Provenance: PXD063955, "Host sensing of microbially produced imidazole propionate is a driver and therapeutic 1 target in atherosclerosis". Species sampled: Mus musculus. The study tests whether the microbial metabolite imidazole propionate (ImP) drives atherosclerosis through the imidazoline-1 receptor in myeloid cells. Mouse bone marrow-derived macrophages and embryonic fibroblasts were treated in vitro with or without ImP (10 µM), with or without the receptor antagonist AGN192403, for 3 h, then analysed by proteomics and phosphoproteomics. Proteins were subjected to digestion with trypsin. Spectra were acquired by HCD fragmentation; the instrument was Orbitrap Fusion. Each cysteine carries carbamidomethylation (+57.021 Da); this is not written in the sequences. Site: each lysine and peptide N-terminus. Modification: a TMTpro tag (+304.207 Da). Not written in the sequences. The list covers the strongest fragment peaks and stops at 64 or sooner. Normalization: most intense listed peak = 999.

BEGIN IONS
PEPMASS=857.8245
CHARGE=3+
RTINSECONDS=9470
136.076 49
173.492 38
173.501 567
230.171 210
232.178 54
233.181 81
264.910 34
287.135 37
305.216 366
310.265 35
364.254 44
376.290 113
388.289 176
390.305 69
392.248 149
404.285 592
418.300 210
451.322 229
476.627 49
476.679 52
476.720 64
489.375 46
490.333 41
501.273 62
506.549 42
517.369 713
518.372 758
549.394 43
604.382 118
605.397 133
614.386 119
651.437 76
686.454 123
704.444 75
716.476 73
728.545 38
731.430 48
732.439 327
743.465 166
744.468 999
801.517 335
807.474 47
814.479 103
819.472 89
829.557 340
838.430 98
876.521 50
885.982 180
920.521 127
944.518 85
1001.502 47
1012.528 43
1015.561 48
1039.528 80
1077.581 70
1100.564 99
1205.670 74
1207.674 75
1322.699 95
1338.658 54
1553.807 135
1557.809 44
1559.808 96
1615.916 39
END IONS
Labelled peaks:
- 605.397: y3
- 801.517: y5
- 814.479: y9^2
- 920.521: y11^2
- 1077.581: y13^2
- 418.300: b1
- 604.382: b2
- 732.439: b3
- 944.518: b5
- 1015.561: b6
- 1338.658: b8
- 885.982: b9^2
- 686.454: y4-18
- 390.305: a1
- 704.444: a3
- 1039.528: int PDACYK
- 136.076: Y immonium
- 305.216: tag ion
Candidates, best first:
* LWQPDACYKPVGKP (0.99)
Monoisotopic mass: 2570.4501 Da
Precursor mass error: +0.6 ppm
Backbone bonds with an ion: 8 of 13
Protein: Anillin (Anln, Q8K298)
Position in protein: 1108-1121
Precursor neutral mass: 2570.452 Da
Residues the ladder does not order: P4-D5, C7-Y8, P10-V11, G12-P14